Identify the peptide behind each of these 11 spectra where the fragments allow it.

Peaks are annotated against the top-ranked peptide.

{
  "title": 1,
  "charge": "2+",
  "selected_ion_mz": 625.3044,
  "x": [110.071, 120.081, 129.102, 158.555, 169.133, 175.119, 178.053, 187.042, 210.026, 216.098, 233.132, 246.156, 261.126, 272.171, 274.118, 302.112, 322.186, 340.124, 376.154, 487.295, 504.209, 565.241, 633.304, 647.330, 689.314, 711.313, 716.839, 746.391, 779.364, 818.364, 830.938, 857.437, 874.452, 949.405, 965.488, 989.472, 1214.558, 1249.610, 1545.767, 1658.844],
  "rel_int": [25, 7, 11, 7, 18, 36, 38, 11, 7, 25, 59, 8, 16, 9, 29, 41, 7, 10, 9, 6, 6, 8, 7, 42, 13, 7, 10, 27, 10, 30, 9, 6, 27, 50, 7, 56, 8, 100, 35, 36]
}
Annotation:
175.119,y1 +R
246.156,y2 +A
487.295,y4 +QL
647.330,y5 +C(+57.02)
746.391,y6 +V
874.452,y7 +Q
989.472,y8 +D
261.126,b2 +M(+15.99)L
376.154,b3 +D
504.209,b4 +Q
857.437,y7-NH3
233.132,a2
Top hit: M(+15.99)LDQVC(+57.02)QLAR (prob. 0.99)
Observed mass: 1248.594 Da
Order not fixed by the main ion series: M1-L2, Q7-L8

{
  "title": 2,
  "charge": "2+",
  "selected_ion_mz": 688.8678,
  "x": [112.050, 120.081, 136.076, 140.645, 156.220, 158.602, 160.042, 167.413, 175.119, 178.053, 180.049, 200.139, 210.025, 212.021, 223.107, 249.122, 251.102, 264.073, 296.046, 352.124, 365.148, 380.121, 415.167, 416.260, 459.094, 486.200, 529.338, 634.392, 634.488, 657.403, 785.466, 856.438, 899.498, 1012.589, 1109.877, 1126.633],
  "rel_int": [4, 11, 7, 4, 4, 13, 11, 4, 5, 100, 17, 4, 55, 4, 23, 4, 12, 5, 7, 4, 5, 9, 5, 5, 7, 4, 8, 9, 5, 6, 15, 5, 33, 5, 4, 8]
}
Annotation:
175.119,y1 +R
416.260,y3 +LQ
529.338,y4 +L
657.403,y5 +Q
785.466,y6 +Q
899.498,y7 +N
1012.589,y8 +L
1126.633,y9 +N
251.102,b2 +SY
365.148,b3 +N
223.107,a2
136.076,imm Y
Top hit: SYNLNQQLLQR (prob. 0.99)
Observed mass: 1375.721 Da
Order not fixed by the main ion series: S1-Y2, L9-Q10

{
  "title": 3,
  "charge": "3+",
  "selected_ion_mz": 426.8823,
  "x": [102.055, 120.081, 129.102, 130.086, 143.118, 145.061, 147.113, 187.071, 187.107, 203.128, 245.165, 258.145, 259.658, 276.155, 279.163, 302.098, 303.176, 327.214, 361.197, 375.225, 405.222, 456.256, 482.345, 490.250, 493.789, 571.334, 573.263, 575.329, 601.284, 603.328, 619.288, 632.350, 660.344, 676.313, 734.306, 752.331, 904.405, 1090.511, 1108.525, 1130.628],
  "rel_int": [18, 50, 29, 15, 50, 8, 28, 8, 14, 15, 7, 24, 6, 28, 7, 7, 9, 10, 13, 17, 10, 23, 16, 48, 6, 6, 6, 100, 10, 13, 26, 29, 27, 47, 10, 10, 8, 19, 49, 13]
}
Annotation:
147.113,y1 +K
276.155,y2 +E
375.225,y3 +V
490.250,y4 +D
619.288,y5 +E
676.313,y6 +G
1108.525,y9 +REF
327.214,b3 +GIR
456.256,b4 +E
603.328,b5 +F
660.344,b6 +G
904.405,b8 +ED
129.102,y1-H2O
130.086,y1-NH3
258.145,y2-H2O
601.284,y5-H2O
1090.511,y9-H2O
143.118,a2
575.329,a5
632.350,a6
187.071,internal GE
302.098,internal GED
102.055,imm E
120.081,imm F
Top hit: GIREFGEDVEK (prob. 0.99)
Observed mass: 1277.625 Da
Order not fixed by the main ion series: G1-I2

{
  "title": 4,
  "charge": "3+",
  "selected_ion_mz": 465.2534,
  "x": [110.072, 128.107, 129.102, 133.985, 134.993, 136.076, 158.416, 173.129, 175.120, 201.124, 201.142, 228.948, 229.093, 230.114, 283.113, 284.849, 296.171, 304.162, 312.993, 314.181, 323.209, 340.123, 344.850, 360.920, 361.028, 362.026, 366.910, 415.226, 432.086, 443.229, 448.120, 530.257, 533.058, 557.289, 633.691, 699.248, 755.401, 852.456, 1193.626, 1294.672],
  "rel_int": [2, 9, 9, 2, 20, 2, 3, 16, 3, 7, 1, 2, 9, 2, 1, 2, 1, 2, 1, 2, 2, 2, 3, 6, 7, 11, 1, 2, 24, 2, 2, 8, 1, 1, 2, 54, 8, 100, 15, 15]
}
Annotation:
175.120,y1 +R
304.162,y2 +E
530.257,y4 +PE
755.401,y6 +PK
852.456,y7 +P
1193.626,y11
1294.672,y12 +T
201.124,b2 +VT
173.129,a2
229.093,internal GNG
323.209,internal PPK
Top hit: VTGNGLPPKPEER (prob. 0.99)
Observed mass: 1392.738 Da
Order not fixed by the main ion series: G3-L6, P8-K9, P10-E11

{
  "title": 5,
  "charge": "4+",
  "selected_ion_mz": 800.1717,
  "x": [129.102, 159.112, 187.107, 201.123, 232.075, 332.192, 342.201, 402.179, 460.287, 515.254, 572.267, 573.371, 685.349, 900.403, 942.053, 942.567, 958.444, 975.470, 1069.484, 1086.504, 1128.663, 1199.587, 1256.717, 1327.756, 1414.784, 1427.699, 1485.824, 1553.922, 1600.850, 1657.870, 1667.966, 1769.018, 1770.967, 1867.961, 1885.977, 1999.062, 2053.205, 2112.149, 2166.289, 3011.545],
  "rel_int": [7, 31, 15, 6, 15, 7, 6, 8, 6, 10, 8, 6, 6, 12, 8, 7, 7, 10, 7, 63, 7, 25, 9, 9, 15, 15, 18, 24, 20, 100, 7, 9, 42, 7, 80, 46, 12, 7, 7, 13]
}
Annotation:
332.192,y3 +NAK
460.287,y4 +K
573.371,y5 +L
1128.663,y10
1256.717,y11 +Q
1327.756,y12 +A
1414.784,y13 +S
1485.824,y14 +A
1600.850,y15 +D
1657.870,y16 +G
1770.967,y17 +I
1885.977,y18 +D
1999.062,y19 +L
2112.149,y20 +I
3011.545,y28
187.107,b2 +SV
958.444,b9
1086.504,b10 +Q
1199.587,b11 +I
1427.699,b13 +LD
129.102,y1-H2O
201.123,y2-NH3
1867.961,y18-H2O
1069.484,b10-NH3
159.112,a2
342.201,internal ILD
Top hit: SVNDVKADEQILDIGDASAQELAEILKNAK (prob. 0.99)
Observed mass: 3196.658 Da
Order not fixed by the main ion series: S1-V2, N3-E9, E21-I25, N28-K30

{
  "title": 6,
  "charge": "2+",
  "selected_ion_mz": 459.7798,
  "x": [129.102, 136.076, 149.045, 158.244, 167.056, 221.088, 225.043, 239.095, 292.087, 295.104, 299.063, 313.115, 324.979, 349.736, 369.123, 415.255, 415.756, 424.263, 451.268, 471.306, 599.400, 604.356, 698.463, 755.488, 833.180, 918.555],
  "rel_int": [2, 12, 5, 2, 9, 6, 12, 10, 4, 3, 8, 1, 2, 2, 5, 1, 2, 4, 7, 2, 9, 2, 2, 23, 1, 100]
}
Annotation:
471.306,y4
599.400,y5 +K
698.463,y6 +V
349.736,y6++
755.488,y7 +G
221.088,b2 +YG
604.356,b5 +VKR
415.255,b7++ +PK
451.268,precursor-NH3++
918.555,precursor
136.076,imm Y
Top hit: YGVKRPKA (prob. 0.99)
Observed mass: 917.545 Da
Order not fixed by the main ion series: P6-K7

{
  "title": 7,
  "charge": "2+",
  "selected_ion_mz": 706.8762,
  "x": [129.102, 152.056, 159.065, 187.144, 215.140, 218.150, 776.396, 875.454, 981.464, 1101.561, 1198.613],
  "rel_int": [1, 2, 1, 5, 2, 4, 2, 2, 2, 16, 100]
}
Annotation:
218.150,y2 +AK
776.396,y7
1101.561,y10 +PEV
1198.613,y11 +P
215.140,b2 +TL
129.102,y1-H2O
187.144,a2
Top hit: TLPPEVMANIEAK (prob. 0.90)
Observed mass: 1411.738 Da
Order not fixed by the main ion series: T1-L2, P4-V6, M7-E11, A12-K13

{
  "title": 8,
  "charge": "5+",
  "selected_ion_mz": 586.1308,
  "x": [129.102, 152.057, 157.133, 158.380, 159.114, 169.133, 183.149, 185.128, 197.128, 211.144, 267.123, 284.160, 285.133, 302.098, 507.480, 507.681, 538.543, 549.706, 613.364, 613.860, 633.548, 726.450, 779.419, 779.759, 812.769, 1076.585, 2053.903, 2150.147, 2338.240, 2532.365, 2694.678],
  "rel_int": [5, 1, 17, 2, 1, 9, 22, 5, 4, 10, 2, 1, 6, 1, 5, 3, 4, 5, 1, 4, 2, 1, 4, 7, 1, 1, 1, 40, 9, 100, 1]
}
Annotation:
613.364,y12++
2150.147,y20
779.419,y22+++ +SV
2532.365,y24 +PV
185.128,b2 +AL
129.102,y1-H2O
157.133,a2
169.133,internal PV-CO
183.149,internal LP-CO
197.128,internal PV
211.144,internal LP
284.160,internal PVS
779.759,y22+++ isotope
Top hit: ALPLPVSVPSHC(+57.02)ALMKPAADKLAVELAK (prob. 0.60)
Observed mass: 2925.618 Da

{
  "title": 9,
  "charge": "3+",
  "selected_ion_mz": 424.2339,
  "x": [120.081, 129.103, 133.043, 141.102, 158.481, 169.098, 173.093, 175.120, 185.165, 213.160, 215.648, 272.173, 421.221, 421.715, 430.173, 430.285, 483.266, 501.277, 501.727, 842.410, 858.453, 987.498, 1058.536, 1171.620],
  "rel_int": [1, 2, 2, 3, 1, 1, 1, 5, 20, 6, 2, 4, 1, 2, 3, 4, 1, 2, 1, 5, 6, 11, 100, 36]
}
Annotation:
175.120,y1 +R
430.285,y3 +VR
215.648,y3++
858.453,y7
987.498,y8 +E
1058.536,y9 +A
1171.620,y10 +L
213.160,b2 +VL
421.221,y7-NH3++
185.165,a2
Top hit: VLAEQNADVRR (prob. 0.99)
Observed mass: 1269.680 Da
Order not fixed by the main ion series: Q5-D8, V9-R10

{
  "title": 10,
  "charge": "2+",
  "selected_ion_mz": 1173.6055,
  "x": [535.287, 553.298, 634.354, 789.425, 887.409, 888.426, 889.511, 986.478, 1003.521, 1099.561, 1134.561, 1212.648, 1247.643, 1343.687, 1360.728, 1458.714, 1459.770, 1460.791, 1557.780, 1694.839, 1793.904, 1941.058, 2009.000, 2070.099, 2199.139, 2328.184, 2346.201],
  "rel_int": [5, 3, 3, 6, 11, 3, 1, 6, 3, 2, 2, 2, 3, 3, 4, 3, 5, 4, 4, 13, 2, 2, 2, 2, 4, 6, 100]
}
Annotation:
887.409,y7
986.478,y8 +V
1099.561,y9 +I
1212.648,y10 +L
1343.687,y11 +M
1458.714,y12 +D
1557.780,y13 +V
1694.839,y14 +H
1793.904,y15 +V
2009.000,y17 +NT
553.298,b5
789.425,b7 +VH
1003.521,b9 +VD
1134.561,b10 +M
1247.643,b11 +L
1360.728,b12 +I
1941.058,b17
2070.099,b18 +E
2199.139,b19 +E
535.287,b5-H2O
634.354,b6-H2O
2346.201,precursor
Top hit: (-17.03)-QLINTVHVDMLIVPLRDEEE (prob. 0.99)
Observed mass: 2345.196 Da
Order not fixed by the main ion series: Q1-I3, N4-T5, P14-D17

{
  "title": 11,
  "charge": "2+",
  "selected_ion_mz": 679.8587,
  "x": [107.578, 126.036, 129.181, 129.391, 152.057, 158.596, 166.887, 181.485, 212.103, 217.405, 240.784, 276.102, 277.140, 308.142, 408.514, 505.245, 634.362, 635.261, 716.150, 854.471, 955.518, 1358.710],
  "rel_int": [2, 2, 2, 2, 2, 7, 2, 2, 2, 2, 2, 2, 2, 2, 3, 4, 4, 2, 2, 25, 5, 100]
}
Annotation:
854.471,y8
955.518,y9 +T
276.102,b2 +M(+15.99)Q
505.245,b4 +KT
212.103,b2-CH4SO
1358.710,precursor
Top hit: M(+15.99)QKTPAAEITPR (prob. 0.90)
Observed mass: 1357.703 Da
Order not fixed by the main ion series: M1-Q2, P5-R12

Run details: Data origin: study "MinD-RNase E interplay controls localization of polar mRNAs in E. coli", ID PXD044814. This sample is of Escherichia coli origin. Minicells purified and lysed; anti-GFP pull-down of MS2-GFP-bound mRNA-protein complexes; on-bead trypsin digestion, C18 stage tips; nano-UPLC (Easy-nLC1000) 240-min gradient on Q Exactive Plus, HCD; MaxQuant/Perseus analysis. Enzymatic digestion was performed using trypsin. For these measurements the instrument was Q Exactive Plus. Fragment peaks have been charge-reduced to 1+ wherever their charge could be determined.